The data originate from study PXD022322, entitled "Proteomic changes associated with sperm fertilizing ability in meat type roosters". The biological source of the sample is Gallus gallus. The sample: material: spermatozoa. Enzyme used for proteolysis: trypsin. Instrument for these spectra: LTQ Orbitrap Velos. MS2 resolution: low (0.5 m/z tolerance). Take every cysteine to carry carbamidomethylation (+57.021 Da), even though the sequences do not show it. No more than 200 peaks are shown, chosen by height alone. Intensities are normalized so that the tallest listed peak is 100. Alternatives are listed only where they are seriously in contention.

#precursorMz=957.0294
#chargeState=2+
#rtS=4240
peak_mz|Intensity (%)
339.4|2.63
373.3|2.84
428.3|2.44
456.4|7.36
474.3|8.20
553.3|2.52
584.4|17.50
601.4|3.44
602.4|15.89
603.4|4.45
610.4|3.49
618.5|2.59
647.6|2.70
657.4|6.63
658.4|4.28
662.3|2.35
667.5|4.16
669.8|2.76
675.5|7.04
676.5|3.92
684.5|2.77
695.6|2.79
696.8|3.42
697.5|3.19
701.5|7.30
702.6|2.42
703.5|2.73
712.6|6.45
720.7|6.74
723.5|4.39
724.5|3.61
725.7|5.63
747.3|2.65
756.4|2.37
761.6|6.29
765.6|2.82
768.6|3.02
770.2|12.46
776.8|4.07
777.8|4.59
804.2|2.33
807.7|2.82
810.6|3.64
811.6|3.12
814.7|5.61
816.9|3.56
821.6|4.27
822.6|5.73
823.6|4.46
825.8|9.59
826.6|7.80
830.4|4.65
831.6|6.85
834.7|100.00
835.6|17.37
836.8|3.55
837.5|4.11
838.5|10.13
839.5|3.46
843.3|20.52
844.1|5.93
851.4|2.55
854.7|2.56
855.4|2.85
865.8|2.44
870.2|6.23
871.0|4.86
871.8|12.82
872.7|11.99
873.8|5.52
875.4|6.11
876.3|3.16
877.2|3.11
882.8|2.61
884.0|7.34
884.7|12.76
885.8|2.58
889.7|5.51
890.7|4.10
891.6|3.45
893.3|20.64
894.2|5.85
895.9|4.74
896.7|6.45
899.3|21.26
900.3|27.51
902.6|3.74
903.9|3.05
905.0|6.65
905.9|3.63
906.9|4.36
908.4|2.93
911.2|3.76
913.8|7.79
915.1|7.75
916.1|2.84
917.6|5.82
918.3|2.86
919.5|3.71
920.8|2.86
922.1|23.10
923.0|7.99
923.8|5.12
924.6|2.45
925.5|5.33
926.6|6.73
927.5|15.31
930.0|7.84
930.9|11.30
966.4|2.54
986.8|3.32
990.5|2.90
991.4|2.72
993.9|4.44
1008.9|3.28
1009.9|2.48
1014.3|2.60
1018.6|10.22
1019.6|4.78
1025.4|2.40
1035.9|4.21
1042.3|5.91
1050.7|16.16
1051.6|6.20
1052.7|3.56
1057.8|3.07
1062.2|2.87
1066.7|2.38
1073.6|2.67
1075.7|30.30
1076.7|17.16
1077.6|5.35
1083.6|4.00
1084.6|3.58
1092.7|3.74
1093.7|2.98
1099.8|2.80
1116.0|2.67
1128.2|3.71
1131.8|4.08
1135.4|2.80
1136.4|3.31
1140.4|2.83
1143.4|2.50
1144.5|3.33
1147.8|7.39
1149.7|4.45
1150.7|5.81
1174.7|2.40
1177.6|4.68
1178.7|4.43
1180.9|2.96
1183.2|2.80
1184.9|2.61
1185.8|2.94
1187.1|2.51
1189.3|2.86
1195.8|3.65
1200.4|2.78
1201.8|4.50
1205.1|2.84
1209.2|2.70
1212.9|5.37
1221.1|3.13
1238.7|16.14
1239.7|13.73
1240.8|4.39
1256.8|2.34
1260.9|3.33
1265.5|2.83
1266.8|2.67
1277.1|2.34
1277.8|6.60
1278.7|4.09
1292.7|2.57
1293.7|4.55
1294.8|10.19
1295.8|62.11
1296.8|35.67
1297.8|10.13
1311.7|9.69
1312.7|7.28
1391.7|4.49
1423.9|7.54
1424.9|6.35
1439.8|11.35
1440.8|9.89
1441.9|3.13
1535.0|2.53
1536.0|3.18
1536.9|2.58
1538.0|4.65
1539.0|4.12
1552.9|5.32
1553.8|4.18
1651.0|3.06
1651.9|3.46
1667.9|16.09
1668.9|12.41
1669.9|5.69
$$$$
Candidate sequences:
#1 DIFNKGYGFGLVKLDVK 0.99
Mods: none | Molecular formula: C91H141N21O24 | Calculated monoisotopic mass: 1912.0458 Da | Mass error: -0.8 ppm | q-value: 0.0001 | Protein: Non-selective voltage-gated ion channel VDAC2 (VDAC2, A0A8V0ZHE8) | Organism: Gallus gallus | Measured neutral mass: 1912.044 Da | Order taken from the database: D1-I2, V16-K17
Marked peaks:
474.3: y4
584.4: y5-H2O
601.4: b5-NH3
602.4: y5
603.4: y5 isotope
618.5: b5
657.4: b6-H2O
675.5: b6
676.5: b6 isotope
684.5: y6-NH3
701.5: y6
702.6: y6 isotope
814.7: y7
834.7: b15^2+
838.5: b7
839.5: b7 isotope
843.3: y15^2+
871.8: y8
1018.6: y9
1019.6: y9 isotope
1075.7: y10
1076.7: y10 isotope
1238.7: y11
1239.7: y11 isotope
1277.8: y12-H2O
1293.7: b12-H2O
1294.8: b12-NH3
1295.8: y12
1296.8: y12 isotope
1311.7: b12
1312.7: b12 isotope
1423.9: y13
1424.9: y13 isotope
1439.8: b13
1440.8: b13 isotope
1538.0: y14
1539.0: y14 isotope
1552.9: b14
1553.8: b14 isotope
1667.9: b15
1668.9: b15 isotope